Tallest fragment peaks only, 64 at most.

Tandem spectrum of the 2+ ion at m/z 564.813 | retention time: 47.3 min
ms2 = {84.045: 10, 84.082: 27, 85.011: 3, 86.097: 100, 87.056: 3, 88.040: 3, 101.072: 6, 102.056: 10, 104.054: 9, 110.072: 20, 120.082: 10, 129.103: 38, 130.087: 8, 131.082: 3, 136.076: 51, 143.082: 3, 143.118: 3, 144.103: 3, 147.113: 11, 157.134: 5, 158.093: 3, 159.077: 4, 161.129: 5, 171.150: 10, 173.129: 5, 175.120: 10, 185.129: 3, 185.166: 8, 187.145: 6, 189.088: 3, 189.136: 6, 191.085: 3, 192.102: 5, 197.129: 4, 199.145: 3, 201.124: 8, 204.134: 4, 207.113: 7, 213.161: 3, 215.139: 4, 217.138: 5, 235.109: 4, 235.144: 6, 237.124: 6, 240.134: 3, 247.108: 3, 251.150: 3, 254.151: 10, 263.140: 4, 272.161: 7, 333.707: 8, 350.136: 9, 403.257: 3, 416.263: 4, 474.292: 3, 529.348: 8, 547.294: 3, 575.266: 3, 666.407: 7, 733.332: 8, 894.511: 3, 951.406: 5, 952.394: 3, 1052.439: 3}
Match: YADIHLQLR (0.99)
Mods: none
Precursor neutral mass: 1127.611 Da
Residues the ladder does not order: Y1-A2, Q7-L8
Peak labels:
- 84.045: imm Q-NH3
- 86.097: imm L/I
- 88.040: imm D
- 101.072: imm Q
- 110.072: imm H
- 136.076: imm Y
- 158.093: y1-NH3
- 175.120: y1
- 207.113: a2
- 235.109: b2
- 251.150: int(IH)
- 333.707: y5^2+
- 350.136: b3
- 416.263: y3
- 529.348: y4
- 666.407: y5
- 894.511: y7

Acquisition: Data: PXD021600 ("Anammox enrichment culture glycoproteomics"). The study covers Candidatus Kuenenia stuttgartensis and Candidatus Brocadia sapporoensis. Recorded for this sample: material: enrichment culture biomass. Protein cleavage by trypsin. Instrument used: Q Exactive. Fragmentation used: HCD.